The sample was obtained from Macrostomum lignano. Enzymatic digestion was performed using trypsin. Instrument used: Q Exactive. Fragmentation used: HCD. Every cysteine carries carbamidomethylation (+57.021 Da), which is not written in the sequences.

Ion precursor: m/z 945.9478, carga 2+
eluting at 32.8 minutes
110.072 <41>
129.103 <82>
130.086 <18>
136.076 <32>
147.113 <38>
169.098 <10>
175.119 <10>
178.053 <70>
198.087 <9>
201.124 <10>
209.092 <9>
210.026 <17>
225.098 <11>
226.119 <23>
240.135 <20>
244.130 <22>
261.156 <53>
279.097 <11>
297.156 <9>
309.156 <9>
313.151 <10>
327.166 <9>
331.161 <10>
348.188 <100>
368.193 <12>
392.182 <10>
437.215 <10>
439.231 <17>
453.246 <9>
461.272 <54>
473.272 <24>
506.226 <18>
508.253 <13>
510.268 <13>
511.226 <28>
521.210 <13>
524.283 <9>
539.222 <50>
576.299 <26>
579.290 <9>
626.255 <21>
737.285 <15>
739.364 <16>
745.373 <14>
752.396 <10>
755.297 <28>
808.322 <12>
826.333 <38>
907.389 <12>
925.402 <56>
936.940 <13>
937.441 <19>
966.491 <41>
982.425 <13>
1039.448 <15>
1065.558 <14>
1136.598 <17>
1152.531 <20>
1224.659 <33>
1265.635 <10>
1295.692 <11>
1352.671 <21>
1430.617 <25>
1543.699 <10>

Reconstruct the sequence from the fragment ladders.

Precursor record: m/z 945.9478 | charge 2+ | neutral mass 1889.881 Da.

y series, C-terminal end first, starting from the mass of water plus a proton (19.018):
y1 147.113: +128.095 = K
y2 261.156: +114.043 = N
y3 348.188: +87.032 = S
y4 461.272: +113.084 = L/I
y5 576.299: +115.027 = D
y6 739.364: +163.065 = Y
y(n) 966.491: +227.127 = a mass that would fit A + R, or L/I + N, or Q + V
y(n) 1065.558: +99.067 = V
y(n) 1136.598: +71.040 = A
y(n) 1265.635: +129.037 = E
y(n) 1352.671: +87.036 = S
Last y ion to MH+: 538.22 = a gap, not read here

The b series is read from the N-terminus and starts from a proton (1.007):
b(n) 539.222: +538.215 = a gap, not read here
b(n) 626.255: +87.033 = S
b(n) 755.297: +129.042 = E
b(n) 826.333: +71.036 = A
b(n) 925.402: +99.069 = V
b(n) 982.425: +57.023 = G
b(n) 1039.448: +57.023 = G
b(n) 1152.531: +113.083 = L/I
b(n) 1430.617: +278.086 = a mass that would fit D + Y, or M + M(+15.99)
b(n) 1543.699: +113.082 = L/I
Last b -> MH+ - H2O (whole peptide): 329.18 = a gap, not read here

Partial sequence: <gap 538.215>SEAVGGLYDLSNK. L stands for leucine or isoleucine, which have the same mass.

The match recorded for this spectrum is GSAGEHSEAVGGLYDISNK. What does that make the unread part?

538.215 Da is GSAGEH, whose residues add up to 538.214.
Its calculated mass is 1889.876 Da, and the precursor gives 1889.881.

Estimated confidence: 99%
Fragment assignments:
m/z 147.113: y1 +K
m/z 261.156: y2 +N
m/z 348.188: y3 +S
m/z 461.272: y4 +I
m/z 576.299: y5 +D
m/z 739.364: y6 +Y
m/z 966.491: y9 +GGL
m/z 1065.558: y10 +V
m/z 1136.598: y11 +A
m/z 1265.635: y12 +E
m/z 1352.671: y13 +S
m/z 745.373: y14++ +H
m/z 539.222: b6
m/z 626.255: b7 +S
m/z 755.297: b8 +E
m/z 826.333: b9 +A
m/z 925.402: b10 +V
m/z 982.425: b11 +G
m/z 1039.448: b12 +G
m/z 1152.531: b13 +L
m/z 1430.617: b15 +YD
m/z 1543.699: b16 +I
m/z 129.103: y1-H2O
m/z 130.086: y1-NH3
m/z 244.130: y2-NH3
m/z 331.161: y3-NH3
m/z 524.283: y10-H2O++
m/z 198.087: b3-H2O
m/z 521.210: b6-H2O
m/z 737.285: b8-H2O
m/z 808.322: b9-H2O
m/z 907.389: b10-H2O
m/z 511.226: b12-H2O++
m/z 936.940: precursor-H2O++
m/z 937.441: precursor-NH3++
m/z 201.124: int IS
m/z 225.098: int HS
m/z 279.097: int YD
m/z 392.182: int LYD
m/z 110.072: immonium H
m/z 136.076: immonium Y